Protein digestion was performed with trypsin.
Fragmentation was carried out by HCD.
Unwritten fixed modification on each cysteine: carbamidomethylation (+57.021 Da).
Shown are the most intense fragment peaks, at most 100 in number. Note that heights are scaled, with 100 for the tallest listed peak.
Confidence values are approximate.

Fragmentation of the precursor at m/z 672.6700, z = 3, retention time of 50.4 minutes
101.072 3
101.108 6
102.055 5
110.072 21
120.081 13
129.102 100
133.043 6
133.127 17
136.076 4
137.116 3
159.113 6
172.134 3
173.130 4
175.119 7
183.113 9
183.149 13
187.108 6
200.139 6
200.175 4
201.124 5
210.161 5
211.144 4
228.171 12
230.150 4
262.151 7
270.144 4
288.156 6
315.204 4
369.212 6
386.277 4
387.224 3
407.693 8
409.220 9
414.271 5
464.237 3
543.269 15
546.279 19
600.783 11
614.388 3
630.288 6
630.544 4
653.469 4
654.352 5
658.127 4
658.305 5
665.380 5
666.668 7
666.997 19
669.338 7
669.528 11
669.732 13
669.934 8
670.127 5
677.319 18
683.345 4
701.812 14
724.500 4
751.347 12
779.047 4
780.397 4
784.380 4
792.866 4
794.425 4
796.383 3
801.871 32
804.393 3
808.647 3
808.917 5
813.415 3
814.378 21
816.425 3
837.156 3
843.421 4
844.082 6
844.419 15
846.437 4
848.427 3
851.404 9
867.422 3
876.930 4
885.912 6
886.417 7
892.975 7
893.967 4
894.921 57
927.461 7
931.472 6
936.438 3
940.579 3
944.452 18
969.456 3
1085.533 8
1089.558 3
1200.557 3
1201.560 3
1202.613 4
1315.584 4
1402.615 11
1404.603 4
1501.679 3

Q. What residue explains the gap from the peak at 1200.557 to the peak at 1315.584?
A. Measured gap 115.027 versus residue mass 115.027: a match to aspartate (D).

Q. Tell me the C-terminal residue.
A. R, that is, arginine.

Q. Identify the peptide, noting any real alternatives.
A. KVSVTVSDDGTLHMHFSR 0.99

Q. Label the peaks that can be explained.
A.
- y16++, 894.921
- y14++, 801.871
- y6, 814.378
- Imm-H, 110.072
- y4, 546.279
- parent-NH3+++, 666.997
- y5, 677.319
- y17++, 944.452
- y9++, 543.269
- y12++, 701.812
- Imm-F, 120.081
- y13++, 751.347
- b2, 228.171
- y10++, 600.783
- y12, 1402.615
- y15++, 851.404
- y3, 409.220
- internal-VT-H2O, 183.113
- y9, 1085.533
- y6++, 407.693
- y16-H2O++ iso1, 886.417
- parent-H2O+++, 666.668
- y7, 927.461
- y2, 262.151
- y1, 175.119
- y16-H2O++, 885.912
- internal-VS-CO, 159.113
- b9, 931.472
- internal-VS, 187.108
- internal-SVT, 288.156
- a1, 101.108
- b4, 414.271
- b2-H2O, 210.161
- internal-VT, 201.124
- a4, 386.277
- internal-VT-CO, 173.130
- y11, 1315.584
- b2-NH3, 211.144
- y14-H2O++, 792.866
- a2, 200.175
- b3, 315.204
- internal-SVT-H2O, 270.144
- internal-VSVT, 387.224
- y10 iso1, 1201.560
- b15++, 804.393
- b6, 614.388
- y7++, 464.237
- y10, 1200.557
- y13, 1501.679

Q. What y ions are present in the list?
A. y1, y2, y3, y4, y5, y6, y7, y9, y10, y11, y12, y13, y14, y15, y16 and y17.

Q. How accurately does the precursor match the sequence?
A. Error -0.6 ppm vs. calculated m/z 672.6704.

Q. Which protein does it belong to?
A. RNA-binding protein NOB1 (NOB1, Q9ULX3), residues 295 to 312.

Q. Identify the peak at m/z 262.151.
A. What appears at m/z 262.151 is y2, namely the last 2 residues (SR), charge 1+.